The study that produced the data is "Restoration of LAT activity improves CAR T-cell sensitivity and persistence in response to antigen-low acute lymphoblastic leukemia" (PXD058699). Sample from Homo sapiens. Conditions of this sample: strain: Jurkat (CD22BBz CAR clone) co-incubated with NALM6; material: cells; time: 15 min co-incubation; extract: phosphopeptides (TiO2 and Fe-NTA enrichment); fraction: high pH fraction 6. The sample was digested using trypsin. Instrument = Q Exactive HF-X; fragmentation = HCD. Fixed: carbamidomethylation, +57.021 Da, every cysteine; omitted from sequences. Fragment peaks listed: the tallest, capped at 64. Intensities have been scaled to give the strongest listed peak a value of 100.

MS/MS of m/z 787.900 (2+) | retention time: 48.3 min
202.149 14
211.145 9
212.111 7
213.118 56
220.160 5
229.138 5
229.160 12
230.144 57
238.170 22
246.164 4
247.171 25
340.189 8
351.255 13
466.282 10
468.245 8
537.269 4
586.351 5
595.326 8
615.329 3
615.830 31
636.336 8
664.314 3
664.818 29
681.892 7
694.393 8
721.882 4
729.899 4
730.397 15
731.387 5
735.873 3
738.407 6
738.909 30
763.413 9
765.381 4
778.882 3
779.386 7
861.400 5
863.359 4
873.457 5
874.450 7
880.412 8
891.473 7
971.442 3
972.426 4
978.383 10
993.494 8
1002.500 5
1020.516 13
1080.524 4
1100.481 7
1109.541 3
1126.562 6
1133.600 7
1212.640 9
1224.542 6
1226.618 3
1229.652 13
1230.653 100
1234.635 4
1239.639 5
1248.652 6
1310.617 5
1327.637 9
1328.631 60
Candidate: NK[Label:2H(4)]PLEQS[Phospho]VEDLSK[Label:2H(4)], probability 99%
PTMs: a SILAC label on K2, phosphorylation on S7 and a SILAC label on K13 | Formula: C63H100[2H]8N17O27P | Share of listed intensity explained: 68% | Bonds covered: 8 of 12 | Order not fixed by the main ion series: N1-K2, P3-E5, S12-K13
Peak assignments: int. PL 211.15, y2-H2O 220.16, b2-H2O 229.16, b2-NH3 230.14, y2 238.17, b2 247.17, int. PLE 340.19, y3 351.26, y4 466.28, int. PLEQ 468.25, b5 586.35, y5 595.33, y11-H3PO4 2+ 615.83, y11 2+ 664.82, y12-H3PO4 2+ 681.89, y6 694.39, p-H3PO4 2+ 738.91, y7-H3PO4 763.41, p-NH3 2+ 779.39, y7 861.40, y8-H3PO4 891.47, y8-H2O 971.44, y8-NH3 972.43, y9-H3PO4 1020.52, y9-H2O 1100.48, b10-H3PO4 1126.56, y10-H3PO4 1133.60, b10 1224.54, y11-H3PO4 1230.65, y11-H2O 1310.62, y11 1328.63